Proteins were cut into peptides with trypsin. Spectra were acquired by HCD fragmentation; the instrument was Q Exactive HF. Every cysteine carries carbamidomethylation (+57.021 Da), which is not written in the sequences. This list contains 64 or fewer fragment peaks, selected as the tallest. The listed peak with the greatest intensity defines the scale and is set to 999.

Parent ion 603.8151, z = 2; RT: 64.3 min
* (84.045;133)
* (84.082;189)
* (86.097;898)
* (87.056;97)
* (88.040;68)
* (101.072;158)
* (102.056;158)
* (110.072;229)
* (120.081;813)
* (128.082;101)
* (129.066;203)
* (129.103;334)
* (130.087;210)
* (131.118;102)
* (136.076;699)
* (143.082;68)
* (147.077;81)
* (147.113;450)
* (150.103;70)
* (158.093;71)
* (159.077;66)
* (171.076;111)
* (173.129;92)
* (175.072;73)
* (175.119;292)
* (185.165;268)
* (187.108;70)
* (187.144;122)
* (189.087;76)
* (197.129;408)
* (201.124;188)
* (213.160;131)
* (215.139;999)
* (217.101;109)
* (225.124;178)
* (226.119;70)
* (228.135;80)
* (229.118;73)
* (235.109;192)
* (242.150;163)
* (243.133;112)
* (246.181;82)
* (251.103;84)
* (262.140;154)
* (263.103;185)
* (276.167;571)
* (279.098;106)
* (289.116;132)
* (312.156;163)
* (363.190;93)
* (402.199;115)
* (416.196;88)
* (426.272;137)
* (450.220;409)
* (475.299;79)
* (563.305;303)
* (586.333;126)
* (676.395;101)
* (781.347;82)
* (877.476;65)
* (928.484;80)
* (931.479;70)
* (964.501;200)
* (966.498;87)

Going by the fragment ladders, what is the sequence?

Since the precursor at m/z 603.8151 has charge 2+, its neutral mass is 1205.616 Da.

Beginning at water plus a proton (19.018), read the y ions from the C-terminus:
y1 147.113: +128.095 = K
y2 262.140: +115.027 = D
y3 363.190: +101.050 = T
y4 450.220: +87.030 = S
y5 563.305: +113.085 = L/I
y6 676.395: +113.090 = L/I
y8 877.476: +201.081 = a gap (could be N + S, in either order)
y9 964.501: +87.025 = S
Final y -> MH+: 242.12 = a gap (could be E + L/I, or K + N, in either order)

The steps fix [gap 242.12]S[gap 201.081]LLSTDK, where a mass stands for residues that they leave open. Each L may be isoleucine.

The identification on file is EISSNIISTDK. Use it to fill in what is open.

- EI: calculated 242.127, observed 242.12
- SN: calculated 201.075, observed 201.081
Its calculated mass is 1205.614 Da, and the precursor gives 1205.616.

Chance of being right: 0.99
Explained peaks: 84.045 Imm-E-H2O, 84.082 Imm-K-NH3, 86.097 Imm-L/I, 87.056 Imm-N, 88.040 Imm-D, 102.056 a1, 129.103 y1-H2O, 130.087 y1-NH3, 147.113 y1, 215.139 a2, 225.124 b2-H2O, 243.133 b2, 262.140 y2, 289.116 internal SSN, 312.156 b3-H2O, 363.190 y3, 402.199 internal ISSN, 450.220 y4, 563.305 y5, 676.395 y6, 877.476 y8, 964.501 y9